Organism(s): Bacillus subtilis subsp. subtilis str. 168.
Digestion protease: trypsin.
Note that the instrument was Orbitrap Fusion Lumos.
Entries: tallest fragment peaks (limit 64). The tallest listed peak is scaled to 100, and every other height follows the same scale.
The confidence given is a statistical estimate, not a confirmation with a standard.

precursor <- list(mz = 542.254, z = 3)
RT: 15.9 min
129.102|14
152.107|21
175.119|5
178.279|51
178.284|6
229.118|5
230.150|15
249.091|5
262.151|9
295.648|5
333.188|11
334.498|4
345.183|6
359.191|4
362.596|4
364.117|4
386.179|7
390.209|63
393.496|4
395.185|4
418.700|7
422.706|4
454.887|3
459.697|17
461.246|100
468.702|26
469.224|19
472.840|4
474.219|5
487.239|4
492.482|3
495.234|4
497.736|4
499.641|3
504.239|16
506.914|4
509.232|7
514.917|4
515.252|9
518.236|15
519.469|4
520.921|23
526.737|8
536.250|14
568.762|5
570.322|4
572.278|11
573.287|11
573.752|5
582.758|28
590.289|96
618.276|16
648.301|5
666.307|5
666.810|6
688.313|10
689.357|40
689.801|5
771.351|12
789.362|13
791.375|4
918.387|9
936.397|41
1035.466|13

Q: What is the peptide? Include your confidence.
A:
1. TKEDVDTM(ox)VEAGASR, very high

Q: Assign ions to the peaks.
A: {"y1": 175.119, "int(VE)": 229.118, "b2": 230.150, "int(TM(ox))": 249.091, "y2": 262.151, "y6^2": 295.648, "y3": 333.188, "y7^2": 345.183, "b3": 359.191, "int(DTM(ox))": 364.117, "b7-H2O^2": 386.179, "y4": 390.209, "b7^2": 395.185, "y8^2": 418.700, "b8-H2O^2": 459.697, "y5": 461.246, "b8^2": 468.702, "y9^2": 469.224, "b4": 474.219, "b9-H2O^2": 509.232, "b9^2": 518.236, "precursor-CH4SO^3": 520.921, "y10^2": 526.737, "precursor-H2O^3": 536.250, "y6-H2O": 572.278, "b5": 573.287, "b10-H2O^2": 573.752, "b10^2": 582.758, "y6": 590.289, "b11^2": 618.276, "b6": 688.313, "y7": 689.357, "b7-H2O": 771.351, "b7": 789.362, "b8-H2O": 918.387, "b8": 936.397, "b9": 1035.466}

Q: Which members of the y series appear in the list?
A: y1, y2, y3, y4, y5, y6, y7, y8, y9 and y10.

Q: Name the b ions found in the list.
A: b2, b3, b4, b5, b6, b7, b8, b9, b10 and b11.